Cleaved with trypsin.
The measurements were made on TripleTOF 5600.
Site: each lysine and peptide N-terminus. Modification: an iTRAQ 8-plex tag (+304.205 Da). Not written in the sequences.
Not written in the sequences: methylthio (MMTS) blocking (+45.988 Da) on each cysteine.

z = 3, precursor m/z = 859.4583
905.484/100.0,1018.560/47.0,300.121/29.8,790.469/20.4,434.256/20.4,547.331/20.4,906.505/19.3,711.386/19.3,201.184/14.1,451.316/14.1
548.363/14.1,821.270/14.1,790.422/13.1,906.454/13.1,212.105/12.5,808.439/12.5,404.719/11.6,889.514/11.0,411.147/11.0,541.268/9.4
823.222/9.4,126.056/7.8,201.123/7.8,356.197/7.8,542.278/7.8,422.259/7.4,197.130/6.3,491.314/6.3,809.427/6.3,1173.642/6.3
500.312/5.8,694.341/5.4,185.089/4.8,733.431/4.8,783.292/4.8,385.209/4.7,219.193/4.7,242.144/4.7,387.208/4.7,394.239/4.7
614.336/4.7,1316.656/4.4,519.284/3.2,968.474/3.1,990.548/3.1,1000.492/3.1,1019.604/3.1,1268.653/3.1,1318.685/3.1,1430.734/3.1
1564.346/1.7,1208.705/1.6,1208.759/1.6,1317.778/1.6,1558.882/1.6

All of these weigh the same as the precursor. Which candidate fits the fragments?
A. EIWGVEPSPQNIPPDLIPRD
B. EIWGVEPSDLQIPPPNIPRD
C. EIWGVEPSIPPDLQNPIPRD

EIWGVEPSDLQIPPPNIPRD, choice B. b and y ions matched in the spectrum: 5 for A, 12 for B and 7 for C.

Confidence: 99%
Labelled peaks:
387.208 → y3
614.336 → y5
711.386 → y6
356.197 → y6(2+)
808.439 → y7
404.719 → y7(2+)
905.484 → y8
434.256 → b1
547.331 → b2
733.431 → b3
889.514 → b5
1018.560 → b6
1430.734 → b10
694.341 → y6-NH3
790.422 → y7-H2O
212.105 → int(PN)
300.121 → int(PSD)
541.268 → int(PSDLQ)